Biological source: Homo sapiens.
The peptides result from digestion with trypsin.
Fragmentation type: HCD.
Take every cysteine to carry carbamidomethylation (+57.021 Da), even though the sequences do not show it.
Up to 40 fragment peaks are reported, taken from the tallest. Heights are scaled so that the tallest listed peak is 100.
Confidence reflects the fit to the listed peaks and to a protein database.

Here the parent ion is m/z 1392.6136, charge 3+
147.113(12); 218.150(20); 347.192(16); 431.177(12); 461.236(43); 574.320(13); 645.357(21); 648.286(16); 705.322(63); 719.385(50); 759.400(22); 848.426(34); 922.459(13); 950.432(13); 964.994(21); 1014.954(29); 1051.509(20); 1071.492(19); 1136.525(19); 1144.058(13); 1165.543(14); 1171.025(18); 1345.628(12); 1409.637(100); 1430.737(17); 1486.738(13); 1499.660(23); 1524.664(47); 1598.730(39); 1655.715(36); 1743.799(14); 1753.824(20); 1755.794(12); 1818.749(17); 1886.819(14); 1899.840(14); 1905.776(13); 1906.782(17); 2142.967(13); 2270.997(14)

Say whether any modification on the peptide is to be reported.
Yes, the peptide carries oxidation on M26.

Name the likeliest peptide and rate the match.
EFEELIDSNHDGIVTAEELESYMDPM[Oxidation]NEYNALNEAK - secure, 99%

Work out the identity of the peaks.
y1 = 147.113 | y2 = 218.150 | y3 = 347.192 | int TAEE = 431.177 | y4 = 461.236 | y5 = 574.320 | y6 = 645.357 | b5 = 648.286 | y12^2 = 705.322 | y7 = 759.400 | y8 = 922.459 | b17^2 = 950.432 | b18^2 = 1014.954 | y9 = 1051.509 | b19^2 = 1071.492 | y10 = 1165.543 | b21-NH3^2 = 1171.025 | y12-CH4SO = 1345.628 | y12 = 1409.637 | b13 = 1499.660 | y13 = 1524.664 | b14 = 1598.730 | y14 = 1655.715 | y15 = 1818.749 | b17 = 1899.840 | y16 = 1905.776 | y16 isotope = 1906.782

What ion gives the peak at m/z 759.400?
Assignment for m/z 759.400: y7, i.e. the last 7 residues (NALNEAK), charge 1+.